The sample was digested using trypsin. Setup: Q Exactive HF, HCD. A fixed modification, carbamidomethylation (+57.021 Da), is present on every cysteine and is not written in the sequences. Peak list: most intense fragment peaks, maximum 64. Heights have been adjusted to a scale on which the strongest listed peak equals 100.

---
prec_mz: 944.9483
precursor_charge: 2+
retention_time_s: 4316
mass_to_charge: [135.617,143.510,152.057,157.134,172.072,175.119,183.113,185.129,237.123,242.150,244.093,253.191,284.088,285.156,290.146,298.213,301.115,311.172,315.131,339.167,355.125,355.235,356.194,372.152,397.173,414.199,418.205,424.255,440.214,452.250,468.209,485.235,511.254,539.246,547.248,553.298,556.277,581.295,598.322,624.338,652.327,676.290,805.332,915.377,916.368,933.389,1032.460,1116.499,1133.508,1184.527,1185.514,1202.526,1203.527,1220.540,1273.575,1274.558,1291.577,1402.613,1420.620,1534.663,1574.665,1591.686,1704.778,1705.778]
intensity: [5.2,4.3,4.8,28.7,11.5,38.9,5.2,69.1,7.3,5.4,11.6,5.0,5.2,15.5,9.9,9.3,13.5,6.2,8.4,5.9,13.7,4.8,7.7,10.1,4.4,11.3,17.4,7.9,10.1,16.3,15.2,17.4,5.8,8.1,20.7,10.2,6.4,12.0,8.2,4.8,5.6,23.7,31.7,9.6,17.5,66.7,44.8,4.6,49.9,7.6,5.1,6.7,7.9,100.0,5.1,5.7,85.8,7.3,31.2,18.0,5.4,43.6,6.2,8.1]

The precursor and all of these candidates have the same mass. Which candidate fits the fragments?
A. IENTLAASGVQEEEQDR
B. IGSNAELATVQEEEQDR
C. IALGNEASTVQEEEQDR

Candidate C, IALGNEASTVQEEEQDR.

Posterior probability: 99%
Explained peaks:
mz,ion
175.119,y1
290.146,y2
418.205,y3
547.248,y4
676.290,y5
805.332,y6
933.389,y7
1032.460,y8
1133.508,y9
1220.540,y10
1291.577,y11
1420.620,y12
1534.663,y13
1591.686,y14
1704.778,y15
185.129,b2
298.213,b3
355.235,b4
598.322,b6
915.377,y7-H2O
916.368,y7-NH3
1202.526,y10-H2O
1273.575,y11-H2O
1274.558,y11-NH3
1402.613,y12-H2O
1574.665,y14-NH3
452.250,b5-NH3
581.295,b6-NH3
652.327,b7-NH3
157.134,a2
172.072,internal-GN
242.150,internal-ALG
244.093,internal-NE
285.156,internal-LGN
301.115,internal-GNE
315.131,internal-NEA
356.194,internal-ALGN
372.152,internal-GNEA
414.199,internal-LGNE
1203.527,y10-H2O M+1
1705.778,y15 M+1